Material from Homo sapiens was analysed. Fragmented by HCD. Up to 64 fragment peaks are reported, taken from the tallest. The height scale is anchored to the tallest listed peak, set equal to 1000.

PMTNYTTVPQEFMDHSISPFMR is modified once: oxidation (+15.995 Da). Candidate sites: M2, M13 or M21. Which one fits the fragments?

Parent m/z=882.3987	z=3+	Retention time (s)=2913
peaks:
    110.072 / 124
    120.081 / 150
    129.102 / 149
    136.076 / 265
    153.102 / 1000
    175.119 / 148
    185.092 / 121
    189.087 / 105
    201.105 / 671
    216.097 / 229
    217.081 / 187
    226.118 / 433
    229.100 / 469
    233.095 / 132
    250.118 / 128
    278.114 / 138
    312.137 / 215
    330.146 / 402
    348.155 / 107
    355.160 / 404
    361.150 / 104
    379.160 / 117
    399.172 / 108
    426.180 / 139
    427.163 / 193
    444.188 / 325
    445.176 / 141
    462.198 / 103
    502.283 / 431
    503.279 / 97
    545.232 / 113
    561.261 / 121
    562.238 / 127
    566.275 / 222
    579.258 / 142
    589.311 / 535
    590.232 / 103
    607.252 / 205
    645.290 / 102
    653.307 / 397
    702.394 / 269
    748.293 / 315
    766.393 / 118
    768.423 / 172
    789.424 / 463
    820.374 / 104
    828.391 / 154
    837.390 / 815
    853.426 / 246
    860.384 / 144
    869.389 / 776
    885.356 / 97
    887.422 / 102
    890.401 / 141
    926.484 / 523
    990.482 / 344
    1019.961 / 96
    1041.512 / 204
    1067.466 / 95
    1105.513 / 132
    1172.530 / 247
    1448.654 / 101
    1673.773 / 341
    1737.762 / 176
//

y5 at 653.307, y7 at 853.426 and y8 at 990.482 can be matched with the modification on M21, but not with it on M13. Take b2 at 229.100, b3 at 330.146 and y14++ at 869.389: this evidence fits M21 and not M2. It is on M21, making the peptide PMTNYTTVPQEFMDHSISPFM[Oxidation]R.

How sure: very high
Matched peaks: immonium H 110.072; immonium F 120.081; immonium Y 136.076; y1 175.119; a2 201.105; b2 229.100; b3-H2O 312.137; b3 330.146; internal PQE 355.160; internal TNY-H2O 361.150; internal TNY 379.160; b4-H2O 426.180; b4-NH3 427.163; b4 444.188; y4 566.275; a5 579.258; y5-CH4SO 589.311; b5-NH3 590.232; b5 607.252; y5 653.307; y6-CH4SO 702.394; internal PQEFMD 748.293; y6 766.393; y7-CH4SO 789.424; y14-CH4SO++ 837.390; y7 853.426; y14-H2O++ 860.384; y14++ 869.389; b8-H2O 890.401; y8-CH4SO 926.484; y8 990.482; y17++ 1019.961; y9-CH4SO 1041.512; y9 1105.513; y12-CH4SO 1448.654; y14-CH4SO 1673.773; y14 1737.762